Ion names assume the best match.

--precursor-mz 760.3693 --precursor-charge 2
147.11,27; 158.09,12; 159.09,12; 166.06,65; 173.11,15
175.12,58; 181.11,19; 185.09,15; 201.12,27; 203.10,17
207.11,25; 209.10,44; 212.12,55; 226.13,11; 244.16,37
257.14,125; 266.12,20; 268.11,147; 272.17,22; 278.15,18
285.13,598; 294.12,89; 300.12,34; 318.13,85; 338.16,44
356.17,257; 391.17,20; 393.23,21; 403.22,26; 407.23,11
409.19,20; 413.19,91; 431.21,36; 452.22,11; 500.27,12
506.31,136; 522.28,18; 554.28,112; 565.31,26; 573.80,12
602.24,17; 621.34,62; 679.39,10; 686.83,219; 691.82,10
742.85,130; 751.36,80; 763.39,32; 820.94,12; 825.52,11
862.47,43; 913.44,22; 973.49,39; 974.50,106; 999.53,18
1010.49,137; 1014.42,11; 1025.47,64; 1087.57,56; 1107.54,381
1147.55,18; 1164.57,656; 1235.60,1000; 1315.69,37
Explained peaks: 158.09 -> y1-NH3, 175.12 -> y1, 181.11 -> internal HA-CO, 209.10 -> internal HA, 257.14 -> a2, 266.12 -> internal HAG, 285.13 -> b2, 338.16 -> b3-H2O, 356.17 -> b3, 393.23 -> y3, 413.19 -> b4, 506.31 -> y4, 554.28 -> y9++, 621.34 -> y5, 686.83 -> y12++, 751.36 -> p-H2O++, 913.44 -> y7, 1010.49 -> y8, 1014.42 -> b9, 1107.54 -> y9, 1164.57 -> y10, 1235.60 -> y11
Call: FHAGPPYEDIAFR
Assignment confidence: 0.99
Mods: none
Calculated monoisotopic mass: 1518.7256 Da
Precursor error: -1.0 ppm
Backbone bonds with an ion: 10 of 12
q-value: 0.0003
Precursor neutral mass: 1518.724 Da
Residues the ladder does not order: Y7-E8, A11-F12

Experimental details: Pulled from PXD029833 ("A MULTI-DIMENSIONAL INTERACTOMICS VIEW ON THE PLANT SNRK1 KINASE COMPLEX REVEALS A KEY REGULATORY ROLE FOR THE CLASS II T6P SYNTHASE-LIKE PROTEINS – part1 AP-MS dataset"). Sample source (organism): Arabidopsis thaliana. The digesting enzyme was trypsin.